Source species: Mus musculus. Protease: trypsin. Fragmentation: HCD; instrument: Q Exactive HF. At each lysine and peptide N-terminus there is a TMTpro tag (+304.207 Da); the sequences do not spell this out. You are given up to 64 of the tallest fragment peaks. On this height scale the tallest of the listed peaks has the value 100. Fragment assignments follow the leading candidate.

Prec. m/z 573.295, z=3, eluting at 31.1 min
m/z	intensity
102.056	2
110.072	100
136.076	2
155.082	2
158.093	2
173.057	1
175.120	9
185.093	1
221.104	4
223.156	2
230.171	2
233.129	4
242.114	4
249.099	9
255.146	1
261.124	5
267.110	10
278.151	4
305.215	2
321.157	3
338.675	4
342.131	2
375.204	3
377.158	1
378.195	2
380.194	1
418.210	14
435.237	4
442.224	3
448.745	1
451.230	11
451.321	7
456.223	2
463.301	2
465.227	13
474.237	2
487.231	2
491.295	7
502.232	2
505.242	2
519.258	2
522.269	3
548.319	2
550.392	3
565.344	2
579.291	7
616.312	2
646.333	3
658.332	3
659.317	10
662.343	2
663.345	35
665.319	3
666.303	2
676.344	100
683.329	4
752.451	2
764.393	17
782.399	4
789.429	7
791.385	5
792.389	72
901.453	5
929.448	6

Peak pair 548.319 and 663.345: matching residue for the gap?
Between the peaks lies a gap of 115.026, matching aspartate (D), for which the residue mass is 115.027.

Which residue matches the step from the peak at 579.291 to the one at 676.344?
Here the gap is 97.053, a match for proline (P) with its residue mass of 97.053.

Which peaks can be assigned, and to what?
175.120: y1 +R | 435.237: y3 +PY | 522.269: y4 +S | 579.291: y5 +G | 676.344: y6 +P | 338.675: y6²⁺ | 789.429: y7 +I | 491.295: b1 +W | 548.319: b2 +G | 663.345: b3 +D | 792.389: b4 +E | 929.448: b5 +H | 465.227: b5²⁺ | 158.093: y1-NH3 | 321.157: y2-NH3 | 418.210: y3-NH3 | 505.242: y4-NH3 | 658.332: y6-H2O | 659.317: y6-NH3 | 456.223: b5-H2O²⁺ | 463.301: a1 | 764.393: a4 | 901.453: a5 | 155.082: internal PG | 173.057: internal GD | 185.093: internal SP | 233.129: internal PY-CO | 242.114: internal PGS | 249.099: internal EH-H2O | 261.124: internal PY | 267.110: internal EH | 380.194: internal EHI | 502.232: internal PGSPY | 102.056: E immonium | 110.072: H immonium | 136.076: Y immonium | 305.215: whole tag

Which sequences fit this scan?
WGDEHIPGSPYR
Match probability: 99%

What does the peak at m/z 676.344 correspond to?
The ion at m/z 676.344 is y6, corresponding to the last 6 residues (PGSPYR), charge 1+.

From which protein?
Filamin-A (Flna, Q8BTM8), residues 2632 to 2643.

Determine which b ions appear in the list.
b1, b2, b3, b4 and b5.

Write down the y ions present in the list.
y1, y3, y4, y5, y6 and y7.